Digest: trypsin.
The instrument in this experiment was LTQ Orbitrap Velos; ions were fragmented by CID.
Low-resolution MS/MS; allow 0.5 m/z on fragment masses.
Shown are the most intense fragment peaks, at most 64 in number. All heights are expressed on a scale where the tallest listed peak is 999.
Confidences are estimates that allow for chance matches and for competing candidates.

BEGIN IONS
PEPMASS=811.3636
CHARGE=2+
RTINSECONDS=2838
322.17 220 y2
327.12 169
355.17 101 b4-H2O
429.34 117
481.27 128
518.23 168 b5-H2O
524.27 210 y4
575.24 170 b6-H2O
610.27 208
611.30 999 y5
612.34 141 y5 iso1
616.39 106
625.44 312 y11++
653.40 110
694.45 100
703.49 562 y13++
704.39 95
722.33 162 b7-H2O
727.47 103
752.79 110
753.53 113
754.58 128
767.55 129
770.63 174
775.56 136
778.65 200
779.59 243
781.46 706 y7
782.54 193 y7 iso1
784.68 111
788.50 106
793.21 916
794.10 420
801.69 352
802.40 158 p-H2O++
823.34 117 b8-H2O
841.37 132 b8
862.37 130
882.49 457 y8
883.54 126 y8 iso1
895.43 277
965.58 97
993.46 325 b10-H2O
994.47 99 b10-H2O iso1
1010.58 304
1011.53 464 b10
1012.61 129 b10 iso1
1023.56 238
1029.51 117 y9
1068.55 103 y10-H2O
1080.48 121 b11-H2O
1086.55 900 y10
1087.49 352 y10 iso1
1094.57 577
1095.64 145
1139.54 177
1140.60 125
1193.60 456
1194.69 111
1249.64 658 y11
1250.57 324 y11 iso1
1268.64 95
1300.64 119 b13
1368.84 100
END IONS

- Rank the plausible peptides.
  ESGVYGM[Oxidation]TGISSDFR (confidence 99%)

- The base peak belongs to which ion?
  The m/z 611.30 peak is y5, meaning the last 5 residues (SSDFR), charge 1+.

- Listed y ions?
  y2, y4, y5, y7, y8, y9, y10, y11 and y13.

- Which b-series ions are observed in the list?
  b8, b10 and b13.